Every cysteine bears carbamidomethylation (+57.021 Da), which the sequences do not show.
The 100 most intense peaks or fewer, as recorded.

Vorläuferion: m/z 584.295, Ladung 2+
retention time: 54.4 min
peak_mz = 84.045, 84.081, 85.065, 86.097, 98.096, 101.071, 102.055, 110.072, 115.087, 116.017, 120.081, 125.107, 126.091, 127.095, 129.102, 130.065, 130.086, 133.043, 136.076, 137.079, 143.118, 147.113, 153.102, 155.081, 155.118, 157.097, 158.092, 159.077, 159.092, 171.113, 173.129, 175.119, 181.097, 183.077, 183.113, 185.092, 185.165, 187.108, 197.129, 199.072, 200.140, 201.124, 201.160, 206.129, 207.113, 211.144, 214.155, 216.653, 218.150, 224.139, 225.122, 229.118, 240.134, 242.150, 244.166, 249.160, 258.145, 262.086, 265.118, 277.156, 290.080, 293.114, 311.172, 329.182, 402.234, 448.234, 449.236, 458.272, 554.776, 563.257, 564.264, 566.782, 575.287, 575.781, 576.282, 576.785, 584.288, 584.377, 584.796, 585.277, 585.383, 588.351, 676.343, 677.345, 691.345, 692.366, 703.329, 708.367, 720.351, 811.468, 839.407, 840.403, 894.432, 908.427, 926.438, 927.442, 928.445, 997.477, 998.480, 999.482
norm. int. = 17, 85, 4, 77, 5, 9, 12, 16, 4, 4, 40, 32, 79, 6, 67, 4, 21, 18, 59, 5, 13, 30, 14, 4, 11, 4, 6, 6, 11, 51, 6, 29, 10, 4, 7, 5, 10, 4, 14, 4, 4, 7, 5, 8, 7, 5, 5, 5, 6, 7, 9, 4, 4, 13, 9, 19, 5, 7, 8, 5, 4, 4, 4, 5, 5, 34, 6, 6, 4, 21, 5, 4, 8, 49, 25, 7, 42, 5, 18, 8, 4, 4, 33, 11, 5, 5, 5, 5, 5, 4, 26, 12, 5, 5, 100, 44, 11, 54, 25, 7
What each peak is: 84.081 immonium K-NH3, 86.097 immonium L/I, 133.043 immonium C(cam), 136.076 immonium Y, 137.079 immonium Y 13C, 143.118 a1, 158.092 y1-NH3, 159.077 internal AS, 171.113 b1, 175.119 y1, 201.124 internal LD-CO, 214.155 a2, 224.139 b2-H2O, 225.122 b2-NH3, 229.118 internal LD, 242.150 b2, 249.160 internal YL-CO, 277.156 internal YL, 311.172 b3-H2O, 329.182 b3, 448.234 y3, 449.236 y3 13C, 563.257 y4, 564.264 y4 13C, 575.287 precursor-H2O^2, 575.781 precursor-NH3^2, 576.282 precursor-NH3^2 13C, 576.785 precursor-NH3^2 13C2, 676.343 y5, 677.345 y5 13C, 692.366 a6, 703.329 b6-NH3, 720.351 b6, 839.407 y6, 840.403 y6 13C, 908.427 y7-H2O, 926.438 y7, 927.442 y7 13C, 928.445 y7 13C2, 997.477 y8, 998.480 y8 13C, 999.482 y8 13C2
Proposed peptide: [Acetyl]-KASYLDCIR - strong, 85%; alternatively anything else - very weak, 15%
Modifications: acetylation on the N-terminus; Calculated monoisotopic mass: 1166.5754 Da; Bonds covered: 7 of 8; From protein: Serotransferrin (TF, P02787); Protein positions: 61-69; Residues whose order the peaks leave open: C7-I8

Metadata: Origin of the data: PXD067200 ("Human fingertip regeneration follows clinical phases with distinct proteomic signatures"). Source species: Homo sapiens. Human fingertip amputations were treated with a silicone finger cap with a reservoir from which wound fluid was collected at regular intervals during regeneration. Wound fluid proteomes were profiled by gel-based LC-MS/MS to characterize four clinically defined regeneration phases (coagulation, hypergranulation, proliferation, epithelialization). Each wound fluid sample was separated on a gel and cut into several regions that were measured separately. Sample details: material: wound fluid; clinical group: fingertip amputation wound; treatment: silicone finger cap. Digest: trypsin. Spectrometer: Q Exactive HF.